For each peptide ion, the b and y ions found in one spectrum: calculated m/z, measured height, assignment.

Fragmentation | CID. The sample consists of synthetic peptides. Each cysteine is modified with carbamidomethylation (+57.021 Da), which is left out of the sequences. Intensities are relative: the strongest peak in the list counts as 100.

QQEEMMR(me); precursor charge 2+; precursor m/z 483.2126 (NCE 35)
189.135(22%) y(1)
257.124(2%) b(2)
290.633(1%) y(4)^2
320.175(70%) y(2)
355.154(8%) y(5)^2
386.167(5%) b(3)
419.183(43%) y(6)^2
451.216(100%) y(3)
515.210(1%) b(4)
580.258(25%) y(4)
646.250(3%) b(5)
709.301(22%) y(5)
777.291(13%) b(6)
837.359(7%) y(6)

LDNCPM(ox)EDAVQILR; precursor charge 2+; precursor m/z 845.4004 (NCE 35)
288.203(7%) y(2)
343.161(3%) b(3)
401.287(11%) y(3)
503.192(16%) b(4)
529.346(34%) y(4)
594.308(18%) y(10)^2
628.414(11%) y(5)
674.323(22%) y(11)^2
699.451(15%) y(6)
731.345(21%) y(12)^2
747.280(2%) b(6)
788.858(3%) y(13)^2
814.478(15%) y(7)
876.323(3%) b(7)
943.521(7%) y(8)
991.350(6%) b(8)
1062.387(4%) b(9)
1090.556(3%) y(9)
1161.455(12%) b(10)
1187.609(100%) y(10)
1289.514(8%) b(11)
1347.640(6%) y(11)
1402.598(8%) b(12)
1515.682(8%) b(13)

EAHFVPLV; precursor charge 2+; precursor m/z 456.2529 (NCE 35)
201.087(2%) b(2)
231.170(6%) y(2)
243.111(1%) b(4)^2
328.223(65%) y(3)
338.146(2%) b(3)
341.171(16%) b(6)^2
356.213(9%) y(6)^2
391.732(4%) y(7)^2
397.713(100%) b(7)^2
427.292(6%) y(4)
485.214(2%) b(4)
584.283(62%) b(5)
681.336(6%) b(6)
711.419(3%) y(6)
794.420(85%) b(7)

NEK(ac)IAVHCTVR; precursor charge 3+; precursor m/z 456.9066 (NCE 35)
244.093(8%) b(2)
268.136(3%) y(4)^2
336.666(7%) y(5)^2
386.200(6%) y(6)^2
414.198(11%) b(3)
417.727(3%) b(7)^2
421.719(36%) y(7)^2
478.261(45%) y(8)^2
527.282(3%) b(4)
535.266(4%) y(4)
563.313(100%) y(9)^2
598.320(2%) b(5)
627.835(12%) y(10)^2
672.325(2%) y(5)

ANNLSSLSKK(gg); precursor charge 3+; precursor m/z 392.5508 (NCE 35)
186.087(32%) b(2)
195.129(2%) y(2)^2
238.645(5%) y(3)^2
261.156(15%) y(1)
295.187(13%) y(4)^2
300.130(14%) b(3)
338.703(15%) y(5)^2
382.219(72%) y(6)^2
413.214(15%) b(4)
438.761(30%) y(7)^2
458.248(3%) b(9)^2
476.283(51%) y(3)
495.783(100%) y(8)^2
500.246(7%) b(5)
552.804(19%) y(9)^2
587.278(8%) b(6)
589.367(16%) y(4)
676.399(12%) y(5)
700.362(1%) b(7)
763.431(20%) y(6)

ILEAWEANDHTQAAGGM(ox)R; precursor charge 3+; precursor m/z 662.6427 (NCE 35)
227.175(8%) b(2)
356.218(4%) b(3)
427.255(6%) b(4)
436.197(3%) y(4)
472.722(2%) y(9)^2
507.234(3%) y(5)
530.235(3%) y(10)^2
578.271(5%) y(6)
587.257(8%) y(11)^2
613.334(6%) b(5)
622.775(21%) y(12)^2
687.297(31%) y(13)^2
704.828(3%) b(12)^2
706.330(1%) y(7)
740.347(3%) b(13)^2
742.377(4%) b(6)
775.865(2%) b(14)^2
780.336(49%) y(14)^2
807.378(3%) y(8)
813.414(2%) b(7)
815.855(42%) y(15)^2
880.376(100%) y(16)^2
936.918(9%) y(17)^2

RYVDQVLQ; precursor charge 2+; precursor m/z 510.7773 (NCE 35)
147.076(10%) y(1)
260.160(25%) y(2)
359.229(4%) y(3)
381.201(6%) b(6)^2
419.240(4%) b(3)
437.743(28%) b(7)^2
487.287(3%) y(4)
534.267(2%) b(4)
602.314(3%) y(5)
662.326(8%) b(5)
761.394(50%) b(6)
874.478(100%) b(7)

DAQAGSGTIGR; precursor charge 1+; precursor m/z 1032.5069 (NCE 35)
503.294(1%) y(5)
647.347(2%) y(7)
718.384(2%) y(8)
846.443(1%) y(9)
917.480(100%) y(10)

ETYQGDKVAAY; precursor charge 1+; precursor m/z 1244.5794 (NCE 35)
394.161(2%) b(3)
522.219(3%) b(4)
551.319(15%) y(5)
666.346(3%) y(6)
694.268(11%) b(6)
723.367(12%) y(7)
822.363(17%) b(7)
851.426(3%) y(8)
921.431(100%) b(8)
992.468(48%) b(9)
1014.489(10%) y(9)
1063.505(69%) b(10)
1115.537(9%) y(10)

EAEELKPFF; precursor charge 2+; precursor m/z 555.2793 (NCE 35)
166.086(18%) y(1)
201.087(13%) b(2)
269.655(1%) y(4)^2
313.155(14%) y(2)
330.130(3%) b(3)
350.679(2%) b(6)^2
390.718(19%) y(6)^2
399.206(7%) b(7)^2
410.207(29%) y(3)
455.239(43%) y(7)^2
459.172(48%) b(4)
472.740(100%) b(8)^2
490.758(10%) y(8)^2
538.302(92%) y(4)
572.256(8%) b(5)
651.386(18%) y(5)
700.351(9%) b(6)
780.429(9%) y(6)
797.404(11%) b(7)
909.472(25%) y(7)
944.472(30%) b(8)

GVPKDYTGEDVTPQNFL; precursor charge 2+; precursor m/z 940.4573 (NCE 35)
618.325(42%) y(5)
660.335(3%) b(6)
719.372(21%) y(6)
744.354(2%) b(14)^2
761.383(3%) b(7)
801.376(4%) b(15)^2
818.404(2%) b(8)
862.412(100%) y(15)^2
874.910(16%) b(16)^2
911.947(2%) y(16)^2
947.447(2%) b(9)
1062.474(4%) b(10)
1119.532(4%) y(10)
1161.542(21%) b(11)
1220.579(4%) y(11)
1262.590(51%) b(12)
1487.701(3%) b(14)
1498.670(1%) y(13)

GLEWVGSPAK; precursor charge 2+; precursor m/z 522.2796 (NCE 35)
171.113(10%) b(2)
218.150(1%) y(2)
300.155(9%) b(3)
315.203(20%) y(3)
402.235(38%) y(4)
437.227(14%) y(8)^2
459.256(100%) y(5)
486.235(18%) b(4)
493.769(2%) y(9)^2
558.325(40%) y(6)
585.303(63%) b(5)
642.325(30%) b(6)
729.357(16%) b(7)
744.404(49%) y(7)
873.446(24%) y(8)
897.446(6%) b(9)

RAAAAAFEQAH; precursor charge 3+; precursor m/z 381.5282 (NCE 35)
156.077(2%) y(1)
221.132(2%) b(5)^2
227.114(5%) y(2)
242.611(8%) y(4)^2
256.651(24%) b(6)^2
316.145(100%) y(5)^2
330.185(46%) b(7)^2
351.664(17%) y(6)^2
355.172(18%) y(3)
370.220(5%) b(4)
394.706(18%) b(8)^2
441.257(39%) b(5)
458.735(4%) b(9)^2
484.215(56%) y(4)
494.254(3%) b(10)^2
512.294(82%) b(6)
631.283(28%) y(5)
659.362(7%) b(7)
702.321(2%) y(6)

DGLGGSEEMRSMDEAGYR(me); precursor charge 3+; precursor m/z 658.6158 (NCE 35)
240.632(1%) y(4)^2
286.140(10%) b(3)
343.161(6%) b(4)
352.198(1%) y(2)
400.183(2%) b(5)
409.219(10%) y(3)
471.703(2%) y(8)^2
480.257(7%) y(4)
487.215(3%) b(6)
516.724(2%) b(10)^2
549.753(9%) y(9)^2
560.240(4%) b(11)^2
609.299(8%) y(5)
615.274(12%) y(10)^2
616.257(9%) b(7)
625.761(9%) b(12)^2
679.795(12%) y(11)^2
683.274(8%) b(13)^2
724.326(19%) y(6)
744.316(16%) y(12)^2
745.300(5%) b(8)
747.795(5%) b(14)^2
783.314(10%) b(15)^2
787.832(20%) y(13)^2
816.343(61%) y(14)^2
844.854(100%) y(15)^2
855.367(2%) y(7)
876.340(1%) b(9)
893.356(1%) b(17)^2
901.396(6%) y(16)^2
942.399(3%) y(8)